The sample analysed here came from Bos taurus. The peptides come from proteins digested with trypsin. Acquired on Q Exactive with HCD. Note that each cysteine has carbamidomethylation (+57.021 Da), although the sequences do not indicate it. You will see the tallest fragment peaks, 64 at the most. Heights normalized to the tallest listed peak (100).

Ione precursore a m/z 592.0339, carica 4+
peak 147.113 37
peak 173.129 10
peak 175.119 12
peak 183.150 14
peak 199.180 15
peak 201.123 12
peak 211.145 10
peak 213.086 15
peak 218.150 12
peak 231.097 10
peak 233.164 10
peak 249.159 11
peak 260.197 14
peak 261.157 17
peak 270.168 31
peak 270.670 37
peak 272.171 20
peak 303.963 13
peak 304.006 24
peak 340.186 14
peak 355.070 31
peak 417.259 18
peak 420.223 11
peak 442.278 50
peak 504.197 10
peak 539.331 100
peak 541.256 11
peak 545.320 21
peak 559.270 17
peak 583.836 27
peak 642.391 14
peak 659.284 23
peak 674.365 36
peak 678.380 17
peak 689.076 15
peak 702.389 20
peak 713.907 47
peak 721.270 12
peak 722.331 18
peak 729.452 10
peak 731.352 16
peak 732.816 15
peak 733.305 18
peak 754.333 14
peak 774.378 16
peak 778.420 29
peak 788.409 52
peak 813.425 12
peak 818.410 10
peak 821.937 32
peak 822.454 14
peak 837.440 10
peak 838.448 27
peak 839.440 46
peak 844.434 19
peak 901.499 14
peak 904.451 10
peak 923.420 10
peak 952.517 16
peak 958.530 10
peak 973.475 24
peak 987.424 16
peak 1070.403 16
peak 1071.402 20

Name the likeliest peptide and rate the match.
1. RFIQENIFGICPHM(+15.99)TEDNK [0.99]

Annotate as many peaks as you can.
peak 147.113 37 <y1>
peak 173.129 10 <?>
peak 175.119 12 <?>
peak 183.150 14 <?>
peak 199.180 15 <?>
peak 201.123 12 <?>
peak 211.145 10 <?>
peak 213.086 15 <?>
peak 218.150 12 <?>
peak 231.097 10 <?>
peak 233.164 10 <?>
peak 249.159 11 <?>
peak 260.197 14 <?>
peak 261.157 17 <y2>
peak 270.168 31 <?>
peak 270.670 37 <?>
peak 272.171 20 <?>
peak 303.963 13 <?>
peak 304.006 24 <?>
peak 340.186 14 <?>
peak 355.070 31 <?>
peak 417.259 18 <b3>
peak 420.223 11 <?>
peak 442.278 50 <?>
peak 504.197 10 <?>
peak 539.331 100 <?>
peak 541.256 11 <?>
peak 545.320 21 <b4>
peak 559.270 17 <?>
peak 583.836 27 <?>
peak 642.391 14 <?>
peak 659.284 23 <y11 2+>
peak 674.365 36 <b5>
peak 678.380 17 <?>
peak 689.076 15 <?>
peak 702.389 20 <?>
peak 713.907 47 <?>
peak 721.270 12 <?>
peak 722.331 18 <?>
peak 729.452 10 <?>
peak 731.352 16 <?>
peak 732.816 15 <y12 2+>
peak 733.305 18 <?>
peak 754.333 14 <?>
peak 774.378 16 <?>
peak 778.420 29 <?>
peak 788.409 52 <b6>
peak 813.425 12 <?>
peak 818.410 10 <?>
peak 821.937 32 <?>
peak 822.454 14 <?>
peak 837.440 10 <?>
peak 838.448 27 <?>
peak 839.440 46 <?>
peak 844.434 19 <?>
peak 901.499 14 <b7>
peak 904.451 10 <?>
peak 923.420 10 <y8-CH4SO>
peak 952.517 16 <?>
peak 958.530 10 <?>
peak 973.475 24 <?>
peak 987.424 16 <y8>
peak 1070.403 16 <?>
peak 1071.402 20 <?>
Another precursor seems to contribute: PLELELCPGR (2+, m/z 592.31): 175.119 (y1), 211.145 (b2), 340.186 (b3), 731.352 (y6), 844.434 (y7), 973.475 (y8)